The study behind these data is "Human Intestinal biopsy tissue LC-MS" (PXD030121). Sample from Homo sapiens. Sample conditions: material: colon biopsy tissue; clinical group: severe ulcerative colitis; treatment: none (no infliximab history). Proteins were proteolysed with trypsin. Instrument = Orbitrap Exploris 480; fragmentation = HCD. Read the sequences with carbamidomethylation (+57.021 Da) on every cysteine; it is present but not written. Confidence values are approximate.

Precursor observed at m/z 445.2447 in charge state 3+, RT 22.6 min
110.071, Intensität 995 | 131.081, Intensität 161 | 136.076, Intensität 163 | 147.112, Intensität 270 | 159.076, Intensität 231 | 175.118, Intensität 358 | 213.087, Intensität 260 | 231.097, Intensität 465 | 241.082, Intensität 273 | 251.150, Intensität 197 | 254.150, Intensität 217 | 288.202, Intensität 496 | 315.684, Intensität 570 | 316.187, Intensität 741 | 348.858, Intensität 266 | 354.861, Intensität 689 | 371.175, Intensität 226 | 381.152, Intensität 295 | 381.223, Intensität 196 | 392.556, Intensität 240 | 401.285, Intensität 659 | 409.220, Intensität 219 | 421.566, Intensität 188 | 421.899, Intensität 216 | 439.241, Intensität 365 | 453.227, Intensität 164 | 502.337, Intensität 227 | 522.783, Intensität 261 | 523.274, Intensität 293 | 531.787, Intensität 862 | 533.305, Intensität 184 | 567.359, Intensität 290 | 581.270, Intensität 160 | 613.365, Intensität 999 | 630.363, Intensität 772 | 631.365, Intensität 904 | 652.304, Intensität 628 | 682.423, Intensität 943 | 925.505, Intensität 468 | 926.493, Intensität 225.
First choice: ASLHGGEPT(-18.01)TIIR
Conf.: likely
Could also be: ASLHGGEPTT(-18.01)IIR [long shot]
Positional isomers that this scan does not fully resolve.
Species: Homo sapiens
Measured neutral mass: 1332.712 Da
Fragment assignments, taking the likeliest candidate:
110.071, Intensität 995 [Imm-H] | 131.081, Intensität 161 [a2] | 136.076, Intensität 163 [unassigned] | 147.112, Intensität 270 [unassigned] | 159.076, Intensität 231 [b2] | 175.118, Intensität 358 [y1] | 213.087, Intensität 260 [unassigned] | 231.097, Intensität 465 [unassigned] | 241.082, Intensität 273 [unassigned] | 251.150, Intensität 197 [internal LH] | 254.150, Intensität 217 [b3-H2O] | 288.202, Intensität 496 [y2] | 315.684, Intensität 570 [unassigned] | 316.187, Intensität 741 [unassigned] | 348.858, Intensität 266 [unassigned] | 354.861, Intensität 689 [y10+++] | 371.175, Intensität 226 [unassigned] | 381.152, Intensität 295 [internal HGGE] | 381.223, Intensität 196 [a4] | 392.556, Intensität 240 [y11+++] | 401.285, Intensität 659 [y3] | 409.220, Intensität 219 [b4] | 421.566, Intensität 188 [y12+++] | 421.899, Intensität 216 [y12+++ 13C] | 439.241, Intensität 365 [precursor-H2O+++] | 453.227, Intensität 164 [unassigned] | 502.337, Intensität 227 [y4] | 522.783, Intensität 261 [y10-H2O++] | 523.274, Intensität 293 [y10-NH3++] | 531.787, Intensität 862 [y10++] | 533.305, Intensität 184 [unassigned] | 567.359, Intensität 290 [y5-H2O] | 581.270, Intensität 160 [unassigned] | 613.365, Intensität 999 [unassigned] | 630.363, Intensität 772 [unassigned] | 631.365, Intensität 904 [unassigned] | 652.304, Intensität 628 [b7] | 682.423, Intensität 943 [y6] | 925.505, Intensität 468 [y9] | 926.493, Intensität 225 [unassigned].